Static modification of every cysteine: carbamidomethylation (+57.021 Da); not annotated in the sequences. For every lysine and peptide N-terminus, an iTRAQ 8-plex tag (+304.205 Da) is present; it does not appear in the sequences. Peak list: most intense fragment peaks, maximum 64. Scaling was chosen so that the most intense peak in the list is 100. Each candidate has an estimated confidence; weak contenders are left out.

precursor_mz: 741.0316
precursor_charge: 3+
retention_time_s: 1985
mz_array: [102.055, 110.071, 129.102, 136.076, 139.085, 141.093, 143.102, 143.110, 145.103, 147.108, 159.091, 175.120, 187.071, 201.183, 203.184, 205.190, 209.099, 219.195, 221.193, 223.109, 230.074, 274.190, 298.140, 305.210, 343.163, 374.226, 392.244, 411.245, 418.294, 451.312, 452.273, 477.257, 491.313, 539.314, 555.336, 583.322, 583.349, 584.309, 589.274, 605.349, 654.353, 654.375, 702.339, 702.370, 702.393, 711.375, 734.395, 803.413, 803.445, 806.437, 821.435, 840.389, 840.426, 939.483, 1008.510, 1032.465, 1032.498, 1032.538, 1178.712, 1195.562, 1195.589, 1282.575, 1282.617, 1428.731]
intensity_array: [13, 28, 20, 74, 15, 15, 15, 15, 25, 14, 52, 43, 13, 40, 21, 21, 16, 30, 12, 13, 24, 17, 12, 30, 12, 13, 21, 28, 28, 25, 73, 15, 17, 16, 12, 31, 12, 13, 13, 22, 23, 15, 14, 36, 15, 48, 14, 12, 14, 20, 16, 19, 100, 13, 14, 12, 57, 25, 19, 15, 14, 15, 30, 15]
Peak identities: 840.426 = b5, 136.076 = Y immonium, 452.273 = b1, 1032.498 = y8, 159.091 = W immonium, 711.375 = b4, 175.120 = y1, 702.370 = y5, 583.322 = b2, 1282.617 = y10, 110.071 = H immonium, 411.245 = y3, 654.353 = b3, 274.190 = y2, 539.314 = y4, 1195.562 = y9, 1008.510 = b7-18, 939.483 = b6, 102.055 = E immonium, 589.274 = y9-18(2+), 187.071 = int. GE, 555.336 = a2
Peptide call: FMAGEVSYGSWYQHVR [secure]
Modifications: only the fixed ones | Calculated monoisotopic mass: 2220.0729 Da | Error: +0.0 ppm | Explained intensity: 50% | Species: Felis catus | Neutral mass: 2220.073 Da | Residues the ladder does not order: G9-W11

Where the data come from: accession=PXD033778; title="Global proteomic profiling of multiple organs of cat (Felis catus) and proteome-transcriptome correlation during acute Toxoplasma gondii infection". In terms of species, the sample is from Felis catus. Recorded for this sample: time: 7 days post-infection. The proteins had been digested by trypsin. Analysis was carried out on TripleTOF 5600.